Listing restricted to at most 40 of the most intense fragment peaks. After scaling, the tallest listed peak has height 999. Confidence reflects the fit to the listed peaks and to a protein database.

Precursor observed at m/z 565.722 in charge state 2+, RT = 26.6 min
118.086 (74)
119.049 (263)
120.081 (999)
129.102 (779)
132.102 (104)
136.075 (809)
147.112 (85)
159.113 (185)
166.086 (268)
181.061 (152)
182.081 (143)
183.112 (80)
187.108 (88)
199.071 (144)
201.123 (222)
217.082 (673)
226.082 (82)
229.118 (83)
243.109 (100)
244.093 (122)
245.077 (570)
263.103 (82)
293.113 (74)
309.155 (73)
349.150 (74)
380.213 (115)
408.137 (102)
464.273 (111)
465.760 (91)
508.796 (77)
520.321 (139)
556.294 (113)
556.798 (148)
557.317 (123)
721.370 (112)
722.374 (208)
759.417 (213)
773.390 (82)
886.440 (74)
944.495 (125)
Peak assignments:
166.086  y1 +F
245.077  b2 +DE
408.137  b3 +Y
263.103  y2-NH3
217.082  a2
243.109  internal-NQ
293.113  internal-EY
120.081  F immonium
136.075  Y immonium
Peptide call: DEYSNQNNF (strong)
PTMs: none | Theoretical neutral mass: 1129.4312 Da | Explained intensity: 45% | Source protein: Major prion protein (PRNP, P04156) | Protein positions: 167-175 | Species: Homo sapiens | Order not shown by the fragments: D1-E2, S4-N8

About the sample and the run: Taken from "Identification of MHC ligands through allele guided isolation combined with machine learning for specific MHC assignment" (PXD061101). Organism of origin: Homo sapiens. Sample conditions: strain: LP-1; material: cell line MHC class I immunopeptides; extract: 20% acetonitrile C18 elution. Enzyme field: none; sample not digested. Acquisition: HCD on Q Exactive.